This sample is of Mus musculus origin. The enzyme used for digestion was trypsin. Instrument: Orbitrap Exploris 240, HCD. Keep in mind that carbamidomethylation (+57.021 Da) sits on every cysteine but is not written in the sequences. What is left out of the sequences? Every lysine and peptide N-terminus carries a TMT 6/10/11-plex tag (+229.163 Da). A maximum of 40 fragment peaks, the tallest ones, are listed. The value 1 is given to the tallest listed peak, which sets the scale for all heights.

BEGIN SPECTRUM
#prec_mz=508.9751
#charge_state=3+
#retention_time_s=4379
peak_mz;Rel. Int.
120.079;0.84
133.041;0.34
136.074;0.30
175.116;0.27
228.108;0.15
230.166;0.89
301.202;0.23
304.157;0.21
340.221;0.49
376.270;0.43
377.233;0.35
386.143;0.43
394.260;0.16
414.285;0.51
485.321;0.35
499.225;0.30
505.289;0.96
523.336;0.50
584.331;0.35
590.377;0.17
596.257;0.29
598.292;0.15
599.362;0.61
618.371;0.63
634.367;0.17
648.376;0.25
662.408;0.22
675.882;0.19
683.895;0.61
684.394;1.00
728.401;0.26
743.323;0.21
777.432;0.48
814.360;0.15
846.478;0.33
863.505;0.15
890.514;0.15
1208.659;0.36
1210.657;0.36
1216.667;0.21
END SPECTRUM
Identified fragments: 376.270 is y1, 523.336 is y2, 340.221 is y3++, 377.233 is b1, 505.289 is b2, 618.371 is b3, 846.478 is b5, 662.408 is y3-NH3, 777.432 is y4-NH3, 890.514 is y5-NH3, 590.377 is a3, 120.079 is imm F, 230.166 is tag ion
Sequences that fit:
* FQLLDRFK (confident)
Mods: only the fixed ones
Chemical formula: C67[13C]8H119N15[15N]2O16
Theoretical neutral mass: 1523.9230 Da
Mass error: -12.8 ppm
Explained intensity: 43%
Protein: Signal recognition particle receptor subunit beta (Srprb, P47758)
Protein's organism: Mus musculus
Precursor neutral mass: 1523.903 Da